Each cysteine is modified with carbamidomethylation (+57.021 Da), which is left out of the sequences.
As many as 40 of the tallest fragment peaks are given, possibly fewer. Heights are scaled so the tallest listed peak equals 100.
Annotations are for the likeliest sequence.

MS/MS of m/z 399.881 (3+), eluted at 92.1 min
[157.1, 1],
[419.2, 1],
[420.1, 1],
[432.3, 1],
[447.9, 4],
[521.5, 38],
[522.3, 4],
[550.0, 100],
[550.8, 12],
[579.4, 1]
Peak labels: 550.0 = y9++; 521.5 = y8++; 447.9 = y7++; 157.1 = b2+; 579.4 = y4+; 419.2 = b4+
Peptide: VGFDLSFERK - 0.99
Mods: none
Chemical formula: C55H84N14O16
Bonds covered: 5 of 9
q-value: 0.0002
Residues whose order the peaks leave open: L5-S6, F7-K10

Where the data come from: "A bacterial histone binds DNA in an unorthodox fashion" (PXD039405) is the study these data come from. The sample: organism: Bdellovibrio bacteriovorus; material: cells; extract: sucrose gradient top fraction (soluble cytosolic proteins); method: LTQ Orbitrap Velos, CID, 120 min stepped gradient. The protease used was trypsin. Fragmented using CID. MS2 resolution: low (0.5 m/z tolerance).